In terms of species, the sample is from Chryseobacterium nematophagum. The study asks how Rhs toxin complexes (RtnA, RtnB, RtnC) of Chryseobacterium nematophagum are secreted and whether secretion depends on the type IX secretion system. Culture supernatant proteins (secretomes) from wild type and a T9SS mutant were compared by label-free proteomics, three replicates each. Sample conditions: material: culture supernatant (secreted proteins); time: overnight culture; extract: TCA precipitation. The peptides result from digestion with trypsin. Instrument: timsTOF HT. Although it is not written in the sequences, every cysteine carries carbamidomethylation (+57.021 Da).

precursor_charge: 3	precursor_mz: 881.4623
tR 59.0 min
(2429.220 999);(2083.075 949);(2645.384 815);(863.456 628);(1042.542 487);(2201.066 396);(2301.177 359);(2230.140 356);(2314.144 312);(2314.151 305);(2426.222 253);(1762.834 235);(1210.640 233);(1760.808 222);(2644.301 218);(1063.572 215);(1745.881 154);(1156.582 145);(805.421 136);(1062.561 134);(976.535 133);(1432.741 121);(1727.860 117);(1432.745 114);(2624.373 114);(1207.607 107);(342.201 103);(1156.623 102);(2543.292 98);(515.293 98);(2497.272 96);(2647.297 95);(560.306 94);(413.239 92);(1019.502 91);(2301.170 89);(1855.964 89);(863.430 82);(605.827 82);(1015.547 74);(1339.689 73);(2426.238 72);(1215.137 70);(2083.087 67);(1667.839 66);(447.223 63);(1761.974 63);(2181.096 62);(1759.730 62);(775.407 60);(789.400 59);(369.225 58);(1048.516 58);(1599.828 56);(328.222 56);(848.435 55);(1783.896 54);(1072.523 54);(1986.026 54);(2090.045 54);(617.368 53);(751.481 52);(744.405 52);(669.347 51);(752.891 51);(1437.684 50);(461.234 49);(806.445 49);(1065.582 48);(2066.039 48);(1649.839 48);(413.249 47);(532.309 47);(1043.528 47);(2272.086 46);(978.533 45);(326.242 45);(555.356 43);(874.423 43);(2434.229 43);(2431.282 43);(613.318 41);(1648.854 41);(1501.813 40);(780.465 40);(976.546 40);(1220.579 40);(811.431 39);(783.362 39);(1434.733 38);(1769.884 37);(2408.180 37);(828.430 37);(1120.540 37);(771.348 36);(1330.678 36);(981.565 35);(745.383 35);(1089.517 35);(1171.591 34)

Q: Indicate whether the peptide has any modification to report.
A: Negative.

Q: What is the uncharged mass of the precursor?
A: Using (m/z − 1.00728) × 3, the mass is 2641.365 Da.

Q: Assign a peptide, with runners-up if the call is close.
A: VIEAFPEKELFEFSIGGMRPFAK
Match probability: 0.99
Other contenders: n/a

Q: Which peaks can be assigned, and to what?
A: 342.201 b3, 413.239 b4, 532.309 a5, 560.306 b5, 605.827 y11^2+, 789.400 y7-NH3, 806.445 y7, 848.435 y22^3+, 863.456 y8, 976.535 y9, 1015.547 a9, 1043.528 b9, 1063.572 y10, 1156.623 b10, 1210.640 y11, 1339.689 y12, 1432.741 b12, 1599.828 y14, 1648.854 b14-H2O, 1649.839 b14-NH3, 1986.026 y17, 2066.039 y18-NH3, 2083.075 y18, 2181.096 b19, 2230.140 y19, 2301.177 y20, 2408.180 b21-NH3, 2543.292 y22